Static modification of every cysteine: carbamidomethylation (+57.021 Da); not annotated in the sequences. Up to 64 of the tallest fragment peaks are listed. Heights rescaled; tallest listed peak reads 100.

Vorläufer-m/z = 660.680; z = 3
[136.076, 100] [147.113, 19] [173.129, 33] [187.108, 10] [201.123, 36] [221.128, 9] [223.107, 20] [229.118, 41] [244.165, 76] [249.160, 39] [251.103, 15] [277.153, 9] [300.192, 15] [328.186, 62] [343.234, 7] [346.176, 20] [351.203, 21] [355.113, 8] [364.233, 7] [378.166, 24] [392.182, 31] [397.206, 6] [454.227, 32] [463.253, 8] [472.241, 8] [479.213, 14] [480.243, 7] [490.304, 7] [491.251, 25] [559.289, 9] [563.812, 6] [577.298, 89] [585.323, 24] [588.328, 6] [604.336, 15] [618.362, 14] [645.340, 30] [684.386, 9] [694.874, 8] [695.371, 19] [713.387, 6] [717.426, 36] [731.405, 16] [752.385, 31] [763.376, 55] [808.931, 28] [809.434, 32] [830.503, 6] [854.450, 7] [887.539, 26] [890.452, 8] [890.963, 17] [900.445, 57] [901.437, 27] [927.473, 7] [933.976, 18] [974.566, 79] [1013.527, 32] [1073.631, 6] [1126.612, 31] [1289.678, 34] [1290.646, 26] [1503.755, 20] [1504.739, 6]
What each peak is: 136.076 -> immonium Y | 147.113 -> y1 | 173.129 -> a2 | 201.123 -> b2 | 223.107 -> int(SY-CO) | 229.118 -> int(LD) | 251.103 -> int(SY) | 277.153 -> y2-NH3 | 328.186 -> int(LDV) | 346.176 -> b3-H2O | 351.203 -> y3 | 364.233 -> int(LIH) | 378.166 -> int(DVY) | 392.182 -> int(YLD) | 479.213 -> int(SYLD) | 480.243 -> y4 | 491.251 -> int(YLDV) | 563.812 -> y9^2 | 577.298 -> y5 | 645.340 -> y10^2 | 694.874 -> y11^2 | 752.385 -> y12^2 | 763.376 -> y6 | 808.931 -> y13^2 | 809.434 -> y13^2 isotope | 890.452 -> y14^2 | 900.445 -> y7 | 933.976 -> y15^2 | 1013.527 -> y8 | 1126.612 -> y9 | 1289.678 -> y10 | 1503.755 -> y12
First choice: LSYLDVYLIHWPQ(+0.98)GFK
Match probability: 99%
Modifications: deamidation on Q13
Theoretical neutral mass: 1979.0193 Da
Measured neutral mass: 1979.018 Da
Residues the ladder does not order: G14-F15

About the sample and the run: In terms of species, the sample is from Homo sapiens. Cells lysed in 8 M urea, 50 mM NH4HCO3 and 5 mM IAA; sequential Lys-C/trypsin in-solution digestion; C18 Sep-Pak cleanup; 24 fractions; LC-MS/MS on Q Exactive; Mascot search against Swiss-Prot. Recorded for this sample: run type: fraction series; strain: MHCC97H; material: cells; health: hepatocellular carcinoma; method: Q Exactive, data-dependent LC-MS/MS; fraction: fraction 17. Dissociation method: HCD.